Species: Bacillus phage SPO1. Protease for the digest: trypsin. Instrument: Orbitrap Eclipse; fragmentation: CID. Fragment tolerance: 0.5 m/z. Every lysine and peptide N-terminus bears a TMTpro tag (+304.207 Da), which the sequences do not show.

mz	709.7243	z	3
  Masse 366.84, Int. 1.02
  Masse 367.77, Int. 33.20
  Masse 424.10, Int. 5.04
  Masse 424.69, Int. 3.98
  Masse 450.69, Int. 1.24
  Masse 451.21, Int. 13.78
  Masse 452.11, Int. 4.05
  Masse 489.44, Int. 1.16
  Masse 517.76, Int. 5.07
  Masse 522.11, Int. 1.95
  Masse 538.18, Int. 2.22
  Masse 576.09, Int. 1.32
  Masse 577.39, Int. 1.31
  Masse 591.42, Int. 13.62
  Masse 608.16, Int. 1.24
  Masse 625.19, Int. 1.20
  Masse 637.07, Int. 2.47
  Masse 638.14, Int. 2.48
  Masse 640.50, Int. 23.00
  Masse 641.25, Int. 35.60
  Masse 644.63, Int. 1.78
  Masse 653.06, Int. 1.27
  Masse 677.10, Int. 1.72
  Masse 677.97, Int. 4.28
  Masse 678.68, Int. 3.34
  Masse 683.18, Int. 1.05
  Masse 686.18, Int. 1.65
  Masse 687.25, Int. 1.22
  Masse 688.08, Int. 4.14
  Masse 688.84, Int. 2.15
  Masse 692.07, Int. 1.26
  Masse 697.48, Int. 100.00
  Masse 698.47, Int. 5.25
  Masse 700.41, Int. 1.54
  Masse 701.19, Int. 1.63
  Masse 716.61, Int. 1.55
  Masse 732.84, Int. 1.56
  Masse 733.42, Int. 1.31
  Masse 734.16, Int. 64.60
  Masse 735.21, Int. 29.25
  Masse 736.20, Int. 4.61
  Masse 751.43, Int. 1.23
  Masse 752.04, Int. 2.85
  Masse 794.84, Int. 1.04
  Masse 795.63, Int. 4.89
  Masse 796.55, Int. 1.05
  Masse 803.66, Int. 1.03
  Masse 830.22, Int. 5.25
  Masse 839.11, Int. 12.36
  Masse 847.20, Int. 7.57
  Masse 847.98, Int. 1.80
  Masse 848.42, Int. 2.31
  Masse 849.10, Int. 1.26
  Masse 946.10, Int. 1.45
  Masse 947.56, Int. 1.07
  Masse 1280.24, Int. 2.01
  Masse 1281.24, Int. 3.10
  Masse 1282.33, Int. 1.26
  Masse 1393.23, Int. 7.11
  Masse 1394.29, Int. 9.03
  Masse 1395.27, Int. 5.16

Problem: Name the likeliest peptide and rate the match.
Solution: SNDDLQGFVIPDAK
Est. probability: 0.99
Competing matches: none found

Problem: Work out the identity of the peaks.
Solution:
451.21: y1
637.07: y3
734.16: y4
367.77: y4 2+
847.20: y5
424.10: y5 2+
517.76: b7 2+
591.42: b8 2+
1280.24: b9
641.25: b9 2+
697.48: b10 2+
839.11: b13 2+
538.18: y7-H2O 2+
452.11: y1 isotope
735.21: y4 isotope